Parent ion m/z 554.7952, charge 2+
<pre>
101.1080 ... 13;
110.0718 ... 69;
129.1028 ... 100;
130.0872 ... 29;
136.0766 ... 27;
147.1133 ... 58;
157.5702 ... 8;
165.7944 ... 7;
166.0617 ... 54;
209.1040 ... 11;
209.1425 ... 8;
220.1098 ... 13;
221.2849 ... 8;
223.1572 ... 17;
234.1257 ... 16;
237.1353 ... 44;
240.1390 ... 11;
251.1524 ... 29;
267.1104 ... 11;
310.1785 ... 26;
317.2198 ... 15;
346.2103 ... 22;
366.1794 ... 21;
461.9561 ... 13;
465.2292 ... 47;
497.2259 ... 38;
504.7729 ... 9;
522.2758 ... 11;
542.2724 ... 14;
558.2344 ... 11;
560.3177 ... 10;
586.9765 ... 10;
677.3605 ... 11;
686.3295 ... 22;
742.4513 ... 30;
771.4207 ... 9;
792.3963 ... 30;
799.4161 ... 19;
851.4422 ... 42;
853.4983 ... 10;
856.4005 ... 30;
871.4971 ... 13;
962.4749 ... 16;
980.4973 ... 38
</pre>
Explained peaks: y1 = 147.1133, y2 = 310.1785, y4 = 560.3177, y7 = 851.4422, y8 = 980.4973, b6 = 686.3295, b7 = 799.4161, b8 = 962.4749, y1-H2O = 129.1028, y1-NH3 = 130.0872, b2-H2O = 240.1390, a1 = 101.1080, a7 = 771.4207, immonium H = 110.0718, immonium Y = 136.0766
Likeliest peptide: KEGFSHLYK
Match confidence: 0.99
Intensity explained: 46%
From protein: Mitochondrial 2-oxodicarboxylate carrier 1 (ODC1, Q03028)
Protein's organism: Saccharomyces cerevisiae
Precursor neutral mass: 1107.576 Da

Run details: The material is from Saccharomyces cerevisiae. Experimental condition: material: mitochondria; genotype: wild type; method: Orbitrap Exploris 480, DDA positive mode. The sample was digested using trypsin. MS2 fragmentation method: HCD.